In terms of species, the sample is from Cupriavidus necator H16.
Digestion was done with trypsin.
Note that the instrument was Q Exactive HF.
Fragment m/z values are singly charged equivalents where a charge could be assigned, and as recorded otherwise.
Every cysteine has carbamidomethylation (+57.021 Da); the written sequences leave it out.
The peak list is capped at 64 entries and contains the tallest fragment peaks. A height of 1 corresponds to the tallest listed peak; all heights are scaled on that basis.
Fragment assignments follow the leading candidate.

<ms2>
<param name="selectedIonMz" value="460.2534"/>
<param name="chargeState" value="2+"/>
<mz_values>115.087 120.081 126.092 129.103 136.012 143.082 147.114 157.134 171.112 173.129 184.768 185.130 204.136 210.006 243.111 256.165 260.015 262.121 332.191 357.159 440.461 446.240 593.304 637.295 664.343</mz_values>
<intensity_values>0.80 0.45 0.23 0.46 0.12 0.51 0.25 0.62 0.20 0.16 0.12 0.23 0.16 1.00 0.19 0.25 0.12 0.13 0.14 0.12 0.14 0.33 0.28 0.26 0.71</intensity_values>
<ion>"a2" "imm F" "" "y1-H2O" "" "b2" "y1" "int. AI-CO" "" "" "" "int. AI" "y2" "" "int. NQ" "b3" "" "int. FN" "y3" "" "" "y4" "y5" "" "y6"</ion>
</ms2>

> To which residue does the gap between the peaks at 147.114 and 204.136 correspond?
The gap comes to 57.022. The residue that fits is glycine (G), residue mass 57.021.

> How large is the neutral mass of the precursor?
The neutral mass is 918.492 Da, from (m/z − 1.00728) × 2.

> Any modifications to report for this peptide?
The answer is no.

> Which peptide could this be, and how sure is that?
AAIAFNQGK
Confidence in the match: confident, 99%
Other possibilities: none

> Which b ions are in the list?
b2 and b3.

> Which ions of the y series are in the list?
y1, y2, y3, y4, y5 and y6.

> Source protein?
DUF1801 domain-containing protein (H16_B0886, Q0K2U6), residues 112 to 120.

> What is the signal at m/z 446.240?
Identity of m/z 446.240: y4 - the last 4 residues (NQGK), charge 1+.